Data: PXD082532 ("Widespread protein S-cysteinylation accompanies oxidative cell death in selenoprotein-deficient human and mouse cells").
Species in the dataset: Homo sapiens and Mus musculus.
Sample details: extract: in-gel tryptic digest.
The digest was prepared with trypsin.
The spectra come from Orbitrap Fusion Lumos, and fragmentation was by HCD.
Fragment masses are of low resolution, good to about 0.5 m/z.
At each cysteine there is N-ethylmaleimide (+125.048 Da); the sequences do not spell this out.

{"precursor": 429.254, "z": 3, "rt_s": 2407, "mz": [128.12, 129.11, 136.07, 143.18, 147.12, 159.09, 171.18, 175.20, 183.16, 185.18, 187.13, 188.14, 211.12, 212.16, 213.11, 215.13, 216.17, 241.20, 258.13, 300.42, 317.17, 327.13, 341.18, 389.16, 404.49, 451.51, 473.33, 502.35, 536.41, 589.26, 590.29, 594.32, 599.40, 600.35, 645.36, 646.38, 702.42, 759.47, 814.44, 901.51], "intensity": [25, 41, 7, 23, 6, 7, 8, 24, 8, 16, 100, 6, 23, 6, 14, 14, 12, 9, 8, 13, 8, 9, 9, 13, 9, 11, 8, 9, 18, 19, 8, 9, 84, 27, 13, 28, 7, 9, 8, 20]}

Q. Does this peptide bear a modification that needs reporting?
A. The answer is no.

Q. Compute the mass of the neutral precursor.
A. 1284.740 Da, where the mass equals 3 times (m/z − 1.00728).

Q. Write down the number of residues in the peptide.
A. 12 residues.

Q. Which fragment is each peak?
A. {"a2": 187.13, "y5": 599.40, "y5 13C": 600.35, "y1": 175.20, "y8": 901.51, "y10²⁺": 536.41, "b2": 215.13, "y5²⁺": 300.42, "y3": 389.16, "y8²⁺": 451.51, "y4": 502.35, "y7": 814.44}

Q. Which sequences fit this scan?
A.
  TLGLSSKPIVDR - confident, 99%

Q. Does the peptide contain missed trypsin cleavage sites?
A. No site was missed.

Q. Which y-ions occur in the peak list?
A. y1, y3, y4, y5, y7, y8 and y10.

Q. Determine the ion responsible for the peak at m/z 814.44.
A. Peak m/z 814.44 -> y7: the last 7 residues (SKPIVDR), charge 1+.